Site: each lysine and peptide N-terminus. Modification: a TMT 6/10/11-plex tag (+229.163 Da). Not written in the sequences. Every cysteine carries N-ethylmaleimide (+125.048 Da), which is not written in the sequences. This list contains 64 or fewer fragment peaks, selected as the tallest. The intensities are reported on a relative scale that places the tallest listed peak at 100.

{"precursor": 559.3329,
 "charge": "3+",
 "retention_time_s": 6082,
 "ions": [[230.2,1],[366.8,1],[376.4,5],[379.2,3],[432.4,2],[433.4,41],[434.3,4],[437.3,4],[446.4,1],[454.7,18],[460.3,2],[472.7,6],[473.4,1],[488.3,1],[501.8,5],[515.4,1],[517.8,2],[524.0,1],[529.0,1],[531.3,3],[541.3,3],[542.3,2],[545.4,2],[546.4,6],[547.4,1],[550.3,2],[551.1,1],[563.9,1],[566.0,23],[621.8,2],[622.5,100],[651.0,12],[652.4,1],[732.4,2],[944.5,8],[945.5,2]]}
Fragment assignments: 376.4 y1 | 433.4 y2 | 434.3 y2 13C | 437.3 b7++ | 472.7 b8++ | 546.4 y3 | 547.4 y3 13C | 566.0 b9++ | 622.5 b10++ | 651.0 b11++ | 732.4 y4 | 944.5 b8 | 945.5 b8 13C
ID: SDIGSIAAWLGK
Certainty: confident
Precursor mass error: +3.5 ppm
From protein: Nesprin-2 (Syne2, Q6ZWQ0)
Order taken from the database: S1-A7

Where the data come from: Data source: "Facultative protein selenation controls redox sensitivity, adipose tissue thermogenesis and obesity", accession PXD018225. Species sampled: Mus musculus. For digestion, trypsin was used. Fragmentation by CID; spectra measured on LTQ Orbitrap Velos. Fragments were measured at unit resolution, so match them within 0.5 m/z.